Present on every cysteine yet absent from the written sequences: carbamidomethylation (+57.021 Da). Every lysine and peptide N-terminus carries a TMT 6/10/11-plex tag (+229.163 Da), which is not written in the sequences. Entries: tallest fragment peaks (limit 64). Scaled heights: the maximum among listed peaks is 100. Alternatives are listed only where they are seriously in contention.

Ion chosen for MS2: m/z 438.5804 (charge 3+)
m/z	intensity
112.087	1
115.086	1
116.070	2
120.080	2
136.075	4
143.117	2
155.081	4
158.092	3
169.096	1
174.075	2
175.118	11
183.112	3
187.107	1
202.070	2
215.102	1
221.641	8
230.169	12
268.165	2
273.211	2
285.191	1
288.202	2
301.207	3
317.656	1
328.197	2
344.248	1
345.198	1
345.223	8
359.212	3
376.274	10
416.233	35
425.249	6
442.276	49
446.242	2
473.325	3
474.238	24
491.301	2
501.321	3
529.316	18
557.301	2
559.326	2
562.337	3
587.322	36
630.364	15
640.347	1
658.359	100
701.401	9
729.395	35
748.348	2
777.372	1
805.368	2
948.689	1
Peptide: ADLEVDPGLR
Posterior probability: 0.99
Mods: only the fixed ones
Elemental formula: C54[13C]4H97N14[15N]O19
Precursor error: +0.3 ppm
Intensity explained: 65%
Cleavages seen: 9 of 9
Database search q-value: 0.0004
Neutral mass: 1312.719 Da
Stretches of unproven order: none
Ion assignments:
mz,ion
112.087,immonium R-NH3
155.081,internal-PG
158.092,y1-NH3
175.118,y1
187.107,internal-VD-CO
215.102,internal-VD
221.641,y4^2
230.169,intact tag
268.165,internal-PGL
273.211,a1
288.202,y2
301.207,b1
328.197,y3-NH3
345.223,y3
416.233,b2
425.249,y4-NH3
442.276,y4
501.321,a3
529.316,b3
557.301,y5
630.364,a4
640.347,b4-H2O
658.359,b4

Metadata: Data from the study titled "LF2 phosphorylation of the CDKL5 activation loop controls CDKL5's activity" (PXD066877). Sample organism: Chlamydomonas reinhardtii. Sample conditions: method: TMT 6-plex, Q Exactive Plus. Protease: trypsin. Fragmentation = HCD.